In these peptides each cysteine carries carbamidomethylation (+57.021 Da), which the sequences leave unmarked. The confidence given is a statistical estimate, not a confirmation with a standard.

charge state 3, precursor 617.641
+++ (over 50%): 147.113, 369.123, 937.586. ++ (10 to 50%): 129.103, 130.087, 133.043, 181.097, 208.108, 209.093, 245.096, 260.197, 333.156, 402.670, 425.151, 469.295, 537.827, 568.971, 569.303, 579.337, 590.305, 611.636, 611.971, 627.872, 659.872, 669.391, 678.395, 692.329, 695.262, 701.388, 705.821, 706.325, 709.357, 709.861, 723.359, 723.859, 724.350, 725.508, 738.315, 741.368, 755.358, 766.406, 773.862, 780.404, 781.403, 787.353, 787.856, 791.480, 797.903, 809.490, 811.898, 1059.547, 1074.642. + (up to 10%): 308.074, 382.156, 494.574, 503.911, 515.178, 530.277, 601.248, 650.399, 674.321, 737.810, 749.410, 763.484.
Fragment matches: none made
Likeliest peptide: no reliable match
Observed mass: 1849.901 Da

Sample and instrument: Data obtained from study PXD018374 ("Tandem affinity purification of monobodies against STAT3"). The specimen is from Homo sapiens. Tandem affinity purification of tagged monobodies against STAT3 from two human leukemia cell lines to test target specificity. Each lane of the SDS-PAGE gel was cut into 4 slices, giving 16 samples. The design is an affinity-enrichment experiment using two monobodies in Jurkat and K562 cells. Measurements were performed with Q Exactive as the instrument.